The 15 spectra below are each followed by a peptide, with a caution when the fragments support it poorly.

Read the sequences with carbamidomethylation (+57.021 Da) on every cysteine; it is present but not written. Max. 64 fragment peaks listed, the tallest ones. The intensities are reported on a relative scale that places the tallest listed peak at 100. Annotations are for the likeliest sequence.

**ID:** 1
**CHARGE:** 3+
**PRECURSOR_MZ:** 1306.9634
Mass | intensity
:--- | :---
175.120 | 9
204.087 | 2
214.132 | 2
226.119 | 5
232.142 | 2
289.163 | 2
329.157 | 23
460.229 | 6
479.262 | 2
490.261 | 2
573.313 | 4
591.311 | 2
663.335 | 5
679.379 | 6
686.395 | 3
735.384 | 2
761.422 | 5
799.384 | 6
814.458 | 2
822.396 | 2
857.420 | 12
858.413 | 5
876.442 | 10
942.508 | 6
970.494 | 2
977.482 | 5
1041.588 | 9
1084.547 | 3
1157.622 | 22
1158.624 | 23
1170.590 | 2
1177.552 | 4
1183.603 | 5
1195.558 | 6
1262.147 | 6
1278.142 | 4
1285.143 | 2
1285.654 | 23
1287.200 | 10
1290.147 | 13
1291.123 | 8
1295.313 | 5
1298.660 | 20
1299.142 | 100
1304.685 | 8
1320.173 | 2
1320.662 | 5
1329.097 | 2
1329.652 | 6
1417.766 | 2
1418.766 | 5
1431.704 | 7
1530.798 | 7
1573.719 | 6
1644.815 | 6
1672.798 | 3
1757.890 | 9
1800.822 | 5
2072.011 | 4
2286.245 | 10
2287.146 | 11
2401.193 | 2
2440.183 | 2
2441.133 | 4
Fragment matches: none
Call: not identified

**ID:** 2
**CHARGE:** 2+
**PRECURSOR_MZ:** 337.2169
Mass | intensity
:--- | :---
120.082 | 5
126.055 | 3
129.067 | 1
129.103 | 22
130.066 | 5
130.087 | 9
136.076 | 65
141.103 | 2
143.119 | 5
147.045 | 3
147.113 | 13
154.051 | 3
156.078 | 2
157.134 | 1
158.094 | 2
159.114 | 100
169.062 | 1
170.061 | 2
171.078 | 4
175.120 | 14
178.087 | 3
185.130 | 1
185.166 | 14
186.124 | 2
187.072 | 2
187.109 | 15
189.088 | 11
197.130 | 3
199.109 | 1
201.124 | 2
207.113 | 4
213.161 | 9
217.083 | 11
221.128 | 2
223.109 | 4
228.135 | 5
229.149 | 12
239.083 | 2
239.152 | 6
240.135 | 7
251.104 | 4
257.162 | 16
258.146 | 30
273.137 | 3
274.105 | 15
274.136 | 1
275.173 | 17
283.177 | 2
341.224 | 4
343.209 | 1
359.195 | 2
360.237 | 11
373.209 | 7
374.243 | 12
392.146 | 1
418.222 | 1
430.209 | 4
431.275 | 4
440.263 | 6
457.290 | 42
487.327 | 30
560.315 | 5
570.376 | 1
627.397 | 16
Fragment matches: none
Call: unknown

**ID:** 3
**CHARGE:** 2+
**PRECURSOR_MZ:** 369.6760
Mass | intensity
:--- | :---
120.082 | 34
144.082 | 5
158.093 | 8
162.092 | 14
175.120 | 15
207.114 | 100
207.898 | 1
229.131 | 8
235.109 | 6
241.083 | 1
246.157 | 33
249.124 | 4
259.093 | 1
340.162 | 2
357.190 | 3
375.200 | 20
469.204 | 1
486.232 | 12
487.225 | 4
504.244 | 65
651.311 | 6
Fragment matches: none
Call: unassigned

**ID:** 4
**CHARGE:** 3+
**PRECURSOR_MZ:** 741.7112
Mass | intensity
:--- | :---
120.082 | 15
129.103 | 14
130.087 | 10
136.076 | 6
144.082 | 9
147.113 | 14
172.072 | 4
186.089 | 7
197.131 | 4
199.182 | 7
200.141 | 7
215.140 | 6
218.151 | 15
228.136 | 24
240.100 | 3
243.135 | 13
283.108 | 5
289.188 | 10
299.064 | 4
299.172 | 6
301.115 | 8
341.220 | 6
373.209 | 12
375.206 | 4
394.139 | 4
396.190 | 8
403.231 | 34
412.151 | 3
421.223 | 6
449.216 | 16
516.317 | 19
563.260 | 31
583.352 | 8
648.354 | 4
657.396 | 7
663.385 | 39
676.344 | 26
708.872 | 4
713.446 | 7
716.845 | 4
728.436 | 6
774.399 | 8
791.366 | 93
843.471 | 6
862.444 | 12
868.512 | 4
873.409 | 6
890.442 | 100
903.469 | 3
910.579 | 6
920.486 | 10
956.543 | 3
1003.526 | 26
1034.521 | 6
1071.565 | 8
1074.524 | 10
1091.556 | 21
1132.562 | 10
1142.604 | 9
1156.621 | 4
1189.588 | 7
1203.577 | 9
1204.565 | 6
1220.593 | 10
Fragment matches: none
Call: not identified

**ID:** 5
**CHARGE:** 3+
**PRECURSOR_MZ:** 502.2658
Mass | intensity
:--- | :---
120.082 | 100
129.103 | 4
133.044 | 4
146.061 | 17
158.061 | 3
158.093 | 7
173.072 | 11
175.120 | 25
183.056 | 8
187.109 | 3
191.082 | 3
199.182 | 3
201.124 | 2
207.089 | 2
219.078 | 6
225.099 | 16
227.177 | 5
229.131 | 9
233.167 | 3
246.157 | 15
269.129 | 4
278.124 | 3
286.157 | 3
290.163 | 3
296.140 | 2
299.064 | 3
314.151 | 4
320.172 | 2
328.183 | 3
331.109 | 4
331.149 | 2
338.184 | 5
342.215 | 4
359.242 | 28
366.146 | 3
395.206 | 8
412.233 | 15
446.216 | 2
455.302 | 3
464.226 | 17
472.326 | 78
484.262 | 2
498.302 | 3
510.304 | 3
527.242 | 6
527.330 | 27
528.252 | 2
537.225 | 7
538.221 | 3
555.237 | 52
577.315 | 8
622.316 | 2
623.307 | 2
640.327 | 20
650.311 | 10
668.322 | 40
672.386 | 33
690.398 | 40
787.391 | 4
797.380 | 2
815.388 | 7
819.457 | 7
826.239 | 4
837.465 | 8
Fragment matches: none
Call: not identified

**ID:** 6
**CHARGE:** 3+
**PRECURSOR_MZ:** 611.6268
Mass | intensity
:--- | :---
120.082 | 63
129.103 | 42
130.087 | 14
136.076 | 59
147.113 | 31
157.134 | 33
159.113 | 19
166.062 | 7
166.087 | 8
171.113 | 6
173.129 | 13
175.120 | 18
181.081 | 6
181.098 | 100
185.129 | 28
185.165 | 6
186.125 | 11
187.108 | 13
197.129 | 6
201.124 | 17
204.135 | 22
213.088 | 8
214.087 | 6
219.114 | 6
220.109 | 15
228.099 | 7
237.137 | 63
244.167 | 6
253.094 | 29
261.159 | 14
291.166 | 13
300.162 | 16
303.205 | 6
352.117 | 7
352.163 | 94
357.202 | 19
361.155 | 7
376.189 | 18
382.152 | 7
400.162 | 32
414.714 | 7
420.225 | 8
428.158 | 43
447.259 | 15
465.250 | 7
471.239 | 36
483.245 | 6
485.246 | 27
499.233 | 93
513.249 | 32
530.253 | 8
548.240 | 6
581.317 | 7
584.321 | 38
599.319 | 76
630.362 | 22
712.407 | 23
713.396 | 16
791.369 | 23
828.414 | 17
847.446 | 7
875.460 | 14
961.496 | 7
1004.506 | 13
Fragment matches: none
Call: not identified

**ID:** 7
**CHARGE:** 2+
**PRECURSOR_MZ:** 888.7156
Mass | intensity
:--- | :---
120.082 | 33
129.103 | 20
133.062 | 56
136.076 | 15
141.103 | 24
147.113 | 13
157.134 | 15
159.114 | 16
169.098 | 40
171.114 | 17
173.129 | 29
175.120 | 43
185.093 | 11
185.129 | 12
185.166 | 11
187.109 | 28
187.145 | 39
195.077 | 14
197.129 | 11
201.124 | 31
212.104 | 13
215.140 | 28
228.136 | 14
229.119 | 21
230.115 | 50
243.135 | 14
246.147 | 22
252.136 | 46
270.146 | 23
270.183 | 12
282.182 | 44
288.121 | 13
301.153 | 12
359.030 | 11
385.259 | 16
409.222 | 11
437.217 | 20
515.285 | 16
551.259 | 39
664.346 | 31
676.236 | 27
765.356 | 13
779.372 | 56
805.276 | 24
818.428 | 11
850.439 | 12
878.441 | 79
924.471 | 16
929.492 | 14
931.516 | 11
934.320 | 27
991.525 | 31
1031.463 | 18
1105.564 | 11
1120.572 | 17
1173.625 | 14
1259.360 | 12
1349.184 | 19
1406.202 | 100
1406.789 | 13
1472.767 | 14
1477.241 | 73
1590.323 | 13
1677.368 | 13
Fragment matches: none
Call: unknown

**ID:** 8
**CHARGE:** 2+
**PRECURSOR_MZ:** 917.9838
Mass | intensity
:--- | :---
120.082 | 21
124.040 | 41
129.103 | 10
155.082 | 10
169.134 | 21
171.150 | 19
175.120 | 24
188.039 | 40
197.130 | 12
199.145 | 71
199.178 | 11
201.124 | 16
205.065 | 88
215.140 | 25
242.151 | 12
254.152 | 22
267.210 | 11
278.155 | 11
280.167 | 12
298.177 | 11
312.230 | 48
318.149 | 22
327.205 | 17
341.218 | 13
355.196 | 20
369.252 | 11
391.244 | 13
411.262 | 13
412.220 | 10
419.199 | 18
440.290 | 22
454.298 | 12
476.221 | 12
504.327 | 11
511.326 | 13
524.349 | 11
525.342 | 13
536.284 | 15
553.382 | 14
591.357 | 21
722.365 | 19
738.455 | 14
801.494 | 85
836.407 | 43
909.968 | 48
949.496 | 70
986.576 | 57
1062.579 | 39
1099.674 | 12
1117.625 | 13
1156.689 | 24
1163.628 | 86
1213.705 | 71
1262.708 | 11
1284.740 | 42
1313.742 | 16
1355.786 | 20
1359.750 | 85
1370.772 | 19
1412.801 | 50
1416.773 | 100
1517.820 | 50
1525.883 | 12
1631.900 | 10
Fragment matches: none
Call: no confident match

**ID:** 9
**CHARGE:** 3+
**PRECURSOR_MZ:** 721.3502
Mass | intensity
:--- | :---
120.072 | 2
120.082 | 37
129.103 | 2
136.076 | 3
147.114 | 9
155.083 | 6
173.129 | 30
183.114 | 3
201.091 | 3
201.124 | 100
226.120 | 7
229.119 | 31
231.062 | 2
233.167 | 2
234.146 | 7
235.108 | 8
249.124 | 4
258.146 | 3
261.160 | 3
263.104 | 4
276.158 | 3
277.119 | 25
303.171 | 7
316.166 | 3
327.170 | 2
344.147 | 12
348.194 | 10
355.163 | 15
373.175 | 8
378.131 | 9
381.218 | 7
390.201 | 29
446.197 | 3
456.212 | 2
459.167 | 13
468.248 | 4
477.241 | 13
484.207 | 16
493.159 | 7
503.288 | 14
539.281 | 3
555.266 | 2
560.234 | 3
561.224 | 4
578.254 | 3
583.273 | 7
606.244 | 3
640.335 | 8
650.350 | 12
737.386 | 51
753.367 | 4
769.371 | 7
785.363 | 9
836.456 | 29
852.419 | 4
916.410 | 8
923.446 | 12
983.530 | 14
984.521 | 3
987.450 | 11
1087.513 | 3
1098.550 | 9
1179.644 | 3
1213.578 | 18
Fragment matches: none
Call: no peptide assigned

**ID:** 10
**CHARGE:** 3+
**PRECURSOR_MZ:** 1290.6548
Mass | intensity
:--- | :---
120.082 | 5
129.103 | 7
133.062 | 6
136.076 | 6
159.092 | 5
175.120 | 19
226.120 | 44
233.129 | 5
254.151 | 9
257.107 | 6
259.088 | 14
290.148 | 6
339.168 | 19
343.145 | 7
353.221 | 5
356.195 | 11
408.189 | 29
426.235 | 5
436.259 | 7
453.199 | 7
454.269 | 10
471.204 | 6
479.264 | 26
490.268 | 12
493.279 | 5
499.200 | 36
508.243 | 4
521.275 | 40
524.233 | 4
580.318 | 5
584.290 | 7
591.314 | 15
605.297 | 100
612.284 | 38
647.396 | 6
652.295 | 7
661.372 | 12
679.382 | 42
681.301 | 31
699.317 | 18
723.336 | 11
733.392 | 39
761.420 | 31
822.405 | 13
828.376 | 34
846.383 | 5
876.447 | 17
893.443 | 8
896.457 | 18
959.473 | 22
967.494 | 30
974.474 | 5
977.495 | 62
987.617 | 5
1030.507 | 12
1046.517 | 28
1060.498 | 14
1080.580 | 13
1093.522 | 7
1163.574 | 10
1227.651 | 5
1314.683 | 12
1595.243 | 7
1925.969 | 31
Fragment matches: none
Call: no reliable match

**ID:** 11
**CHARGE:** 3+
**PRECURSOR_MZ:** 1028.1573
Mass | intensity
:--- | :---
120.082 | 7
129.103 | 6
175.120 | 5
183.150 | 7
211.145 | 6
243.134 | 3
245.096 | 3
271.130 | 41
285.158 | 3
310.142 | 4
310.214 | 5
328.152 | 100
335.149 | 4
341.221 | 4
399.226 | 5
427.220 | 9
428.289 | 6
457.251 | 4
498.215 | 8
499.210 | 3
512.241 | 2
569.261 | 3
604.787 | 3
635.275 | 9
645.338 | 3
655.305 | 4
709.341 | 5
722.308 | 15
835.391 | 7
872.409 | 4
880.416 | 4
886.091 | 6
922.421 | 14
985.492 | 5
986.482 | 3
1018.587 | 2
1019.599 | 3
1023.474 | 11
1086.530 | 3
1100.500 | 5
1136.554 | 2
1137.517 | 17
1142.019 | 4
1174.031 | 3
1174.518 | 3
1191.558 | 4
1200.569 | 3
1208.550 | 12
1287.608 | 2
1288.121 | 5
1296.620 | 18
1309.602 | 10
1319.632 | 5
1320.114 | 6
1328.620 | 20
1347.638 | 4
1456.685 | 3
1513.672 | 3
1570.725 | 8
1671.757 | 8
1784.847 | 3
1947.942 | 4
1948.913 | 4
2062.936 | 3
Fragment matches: none
Call: none found

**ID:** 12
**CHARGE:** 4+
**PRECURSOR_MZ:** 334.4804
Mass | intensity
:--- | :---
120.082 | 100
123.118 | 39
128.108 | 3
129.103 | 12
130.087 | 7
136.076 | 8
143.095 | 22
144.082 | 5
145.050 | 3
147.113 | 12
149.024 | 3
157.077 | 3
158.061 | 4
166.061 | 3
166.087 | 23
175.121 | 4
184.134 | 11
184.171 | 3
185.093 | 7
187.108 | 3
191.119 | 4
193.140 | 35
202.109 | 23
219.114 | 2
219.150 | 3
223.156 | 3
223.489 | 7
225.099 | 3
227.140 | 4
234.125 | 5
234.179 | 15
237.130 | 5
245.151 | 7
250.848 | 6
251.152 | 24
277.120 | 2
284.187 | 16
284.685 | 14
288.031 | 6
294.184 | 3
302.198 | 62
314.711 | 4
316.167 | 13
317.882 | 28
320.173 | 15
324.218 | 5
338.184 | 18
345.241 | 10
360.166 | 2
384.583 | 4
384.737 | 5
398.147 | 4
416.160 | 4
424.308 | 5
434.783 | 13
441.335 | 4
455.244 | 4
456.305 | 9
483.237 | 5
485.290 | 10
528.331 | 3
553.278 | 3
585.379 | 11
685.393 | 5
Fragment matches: none
Call: no peptide assigned

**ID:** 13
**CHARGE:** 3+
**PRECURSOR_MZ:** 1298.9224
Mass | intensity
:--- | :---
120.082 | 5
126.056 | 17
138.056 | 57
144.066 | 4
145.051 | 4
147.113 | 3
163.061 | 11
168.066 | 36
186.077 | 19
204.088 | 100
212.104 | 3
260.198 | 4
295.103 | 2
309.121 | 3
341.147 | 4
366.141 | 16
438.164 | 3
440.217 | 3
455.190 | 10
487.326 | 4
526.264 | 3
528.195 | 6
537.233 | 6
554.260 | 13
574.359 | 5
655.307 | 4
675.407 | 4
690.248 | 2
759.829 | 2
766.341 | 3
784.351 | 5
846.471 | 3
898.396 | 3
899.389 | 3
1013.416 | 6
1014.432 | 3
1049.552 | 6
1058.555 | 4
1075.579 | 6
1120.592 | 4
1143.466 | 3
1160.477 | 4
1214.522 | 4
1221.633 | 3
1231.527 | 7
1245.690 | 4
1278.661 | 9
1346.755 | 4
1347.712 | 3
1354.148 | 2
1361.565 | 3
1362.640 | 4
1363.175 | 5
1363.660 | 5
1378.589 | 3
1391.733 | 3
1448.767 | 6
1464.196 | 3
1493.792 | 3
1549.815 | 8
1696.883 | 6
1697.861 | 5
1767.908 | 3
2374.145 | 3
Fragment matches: none
Call: unassigned

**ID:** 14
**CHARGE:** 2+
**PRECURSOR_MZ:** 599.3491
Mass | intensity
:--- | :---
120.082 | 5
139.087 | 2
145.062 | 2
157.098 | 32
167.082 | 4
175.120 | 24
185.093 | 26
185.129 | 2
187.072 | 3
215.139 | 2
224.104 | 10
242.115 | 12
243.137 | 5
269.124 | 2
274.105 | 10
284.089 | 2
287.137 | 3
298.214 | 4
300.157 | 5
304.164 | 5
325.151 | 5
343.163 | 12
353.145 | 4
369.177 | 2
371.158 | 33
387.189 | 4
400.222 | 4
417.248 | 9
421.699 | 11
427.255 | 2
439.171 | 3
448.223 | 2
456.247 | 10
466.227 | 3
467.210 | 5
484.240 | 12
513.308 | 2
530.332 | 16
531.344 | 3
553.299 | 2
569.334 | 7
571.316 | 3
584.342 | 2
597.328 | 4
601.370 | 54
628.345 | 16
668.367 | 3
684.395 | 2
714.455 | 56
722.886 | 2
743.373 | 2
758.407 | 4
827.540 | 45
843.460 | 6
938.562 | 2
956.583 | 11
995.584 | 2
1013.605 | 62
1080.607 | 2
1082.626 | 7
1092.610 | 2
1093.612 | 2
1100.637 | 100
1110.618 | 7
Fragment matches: 1100.64 (y10), 1013.61 (y9), 714.46 (y6), 601.37 (y5), 827.54 (y7), 371.16 (b4), 157.10 (a2), 185.09 (b2), 175.12 (y1), 530.33 (y4), 242.12 (b3), 484.24 (b5), 343.16 (a4), 956.58 (y8), 224.10 (b3-18), 274.11 (internal-SGE), 456.25 (a5), 417.25 (y3), 1082.63 (y10-18), 569.33 (a6), 304.16 (y2), 300.16 (internal-GEL), 243.14 (internal-EL), 400.22 (y3-17), 298.21 (internal-LLA), 353.15 (b4-18), 387.19 (internal-SGEL), 167.08 (b2-18), 597.33 (b6), 287.14 (y2-17), 668.37 (b7), 187.07 (internal-GE), 145.06 (internal-SG), 185.13 (internal-LA), 513.31 (y4-17), 427.26 (internal-ELLA), 584.34 (y5-17), 215.14 (internal-EL-28)
Call: PSGELLALLER
Match probability: 90%
Modified residues: none
Mass error: +6.0 ppm

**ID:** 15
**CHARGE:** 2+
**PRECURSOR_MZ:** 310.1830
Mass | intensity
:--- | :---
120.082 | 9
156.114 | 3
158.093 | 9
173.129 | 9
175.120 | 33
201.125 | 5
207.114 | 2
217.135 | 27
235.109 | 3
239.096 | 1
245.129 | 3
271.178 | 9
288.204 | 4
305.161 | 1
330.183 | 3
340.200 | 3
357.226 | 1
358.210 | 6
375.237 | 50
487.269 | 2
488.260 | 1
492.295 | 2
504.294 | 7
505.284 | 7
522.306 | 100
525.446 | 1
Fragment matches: none
Call: no confident match

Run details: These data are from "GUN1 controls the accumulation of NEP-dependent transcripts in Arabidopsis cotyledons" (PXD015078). The sample was sourced from Arabidopsis thaliana. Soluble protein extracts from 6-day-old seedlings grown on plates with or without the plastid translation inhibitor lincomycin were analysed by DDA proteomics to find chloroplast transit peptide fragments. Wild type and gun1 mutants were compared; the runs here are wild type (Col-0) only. Peptides were produced with trypsin as the protease. Instrument: Q Exactive.